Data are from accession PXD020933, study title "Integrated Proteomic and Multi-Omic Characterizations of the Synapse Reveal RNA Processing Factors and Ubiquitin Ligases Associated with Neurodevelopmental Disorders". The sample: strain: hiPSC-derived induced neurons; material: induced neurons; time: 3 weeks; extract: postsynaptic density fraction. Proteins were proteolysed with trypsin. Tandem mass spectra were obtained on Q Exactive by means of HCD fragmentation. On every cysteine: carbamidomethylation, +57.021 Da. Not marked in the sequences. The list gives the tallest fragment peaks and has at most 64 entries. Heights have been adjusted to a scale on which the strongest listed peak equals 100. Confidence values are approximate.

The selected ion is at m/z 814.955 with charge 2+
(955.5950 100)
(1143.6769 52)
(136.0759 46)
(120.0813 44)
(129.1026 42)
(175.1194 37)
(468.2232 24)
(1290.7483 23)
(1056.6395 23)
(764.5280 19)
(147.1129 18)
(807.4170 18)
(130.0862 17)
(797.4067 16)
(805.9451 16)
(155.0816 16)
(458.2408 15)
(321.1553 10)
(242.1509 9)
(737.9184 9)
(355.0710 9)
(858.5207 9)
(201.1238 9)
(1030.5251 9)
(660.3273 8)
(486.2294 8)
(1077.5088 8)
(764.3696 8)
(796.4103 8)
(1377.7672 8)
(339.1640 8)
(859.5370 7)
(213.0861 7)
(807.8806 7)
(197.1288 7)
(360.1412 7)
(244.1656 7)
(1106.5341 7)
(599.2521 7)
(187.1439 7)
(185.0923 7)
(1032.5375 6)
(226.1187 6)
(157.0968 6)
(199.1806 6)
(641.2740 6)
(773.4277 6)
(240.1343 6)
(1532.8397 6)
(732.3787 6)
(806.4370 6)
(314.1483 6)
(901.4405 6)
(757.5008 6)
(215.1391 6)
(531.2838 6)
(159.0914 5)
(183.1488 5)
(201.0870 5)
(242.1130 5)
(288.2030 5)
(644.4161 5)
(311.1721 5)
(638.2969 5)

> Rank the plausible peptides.
PGPSFSTPTLALATLR - secure

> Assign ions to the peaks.
955.5950 y9+ | 1143.6769 y11+ | 120.0813 imm F | 175.1194 y1+ | 468.2232 b5-H2O+ | 1290.7483 y12+ | 1056.6395 y10+ | 805.9451 p-H2O++ | 155.0816 b2+ | 458.2408 a5+ | 321.1553 b4-H2O+ | 737.9184 y14++ | 486.2294 b5+ | 1377.7672 y13+ | 339.1640 b4+ | 197.1288 internal TL-H2O | 187.1439 internal TL-CO | 185.0923 internal PS | 157.0968 internal PS-CO | 806.4370 p-NH3++ | 757.5008 y7+ | 215.1391 internal TL | 242.1130 internal GPS | 288.2030 y2+ | 644.4161 y6+ | 311.1721 a4+

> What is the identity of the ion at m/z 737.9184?
Ion: y14++. m/z: 737.9184. Corresponds to the last 14 residues (PSFSTPTLALATLR), charge 2+.

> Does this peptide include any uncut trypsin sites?
The peptide contains none.

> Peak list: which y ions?
y1, y2, y6, y7, y9, y10, y11, y12, y13 and y14.